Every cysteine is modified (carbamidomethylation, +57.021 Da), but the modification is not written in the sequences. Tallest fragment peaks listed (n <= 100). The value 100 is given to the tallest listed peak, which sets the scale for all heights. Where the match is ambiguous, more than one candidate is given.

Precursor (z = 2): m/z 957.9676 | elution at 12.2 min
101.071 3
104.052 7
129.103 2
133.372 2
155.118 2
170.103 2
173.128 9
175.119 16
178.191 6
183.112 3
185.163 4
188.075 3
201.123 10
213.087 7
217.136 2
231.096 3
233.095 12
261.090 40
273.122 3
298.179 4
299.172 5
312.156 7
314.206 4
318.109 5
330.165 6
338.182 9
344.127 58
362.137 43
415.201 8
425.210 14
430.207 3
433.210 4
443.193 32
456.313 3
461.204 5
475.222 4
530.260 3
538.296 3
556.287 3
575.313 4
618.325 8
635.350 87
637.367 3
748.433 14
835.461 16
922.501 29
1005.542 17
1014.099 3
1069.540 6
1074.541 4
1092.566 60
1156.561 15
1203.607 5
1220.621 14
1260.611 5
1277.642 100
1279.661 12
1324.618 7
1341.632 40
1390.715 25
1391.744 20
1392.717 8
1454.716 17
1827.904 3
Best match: METVLGQSM[Oxidation]SSLPLSYR (prob. 0.99)
Calculated monoisotopic mass: 1913.9227 Da
Mass error: -1.1 ppm
Intensity explained: 81%
Backbone bonds with an ion: 14 of 16
Stretches of unproven order: M1-E2, G6-Q7
Interpreted peaks:
y12-CH4SO	1277.64
y5	635.35
y10-CH4SO	1092.57
b3-H2O	344.13
b3	362.14
b2	261.09
y12	1341.63
b4-H2O	443.19
y8	922.50
y13	1454.72
y1	175.12
y7	835.46
y10	1156.56
y11-CH4SO	1220.62
y3	425.21
y6	748.43
a2	233.10
internal TV	201.12
y2	338.18
internal TV-CO	173.13
y5-NH3	618.33
M immonium	104.05
internal ETV-H2O	312.16
internal ET-H2O	213.09
y12-NH3	1324.62
y9	1069.54
internal ETV	330.17
b4	461.20
internal LGQ	299.17
a4	433.21
internal TVL	314.21
b5-H2O	556.29
y4	538.30
internal TV-H2O	183.11
Q immonium	101.07
internal ET	231.10

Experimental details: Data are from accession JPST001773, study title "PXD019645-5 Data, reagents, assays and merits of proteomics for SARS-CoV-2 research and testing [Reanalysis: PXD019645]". Digested with trypsin. Instrument used: Orbitrap Fusion Lumos.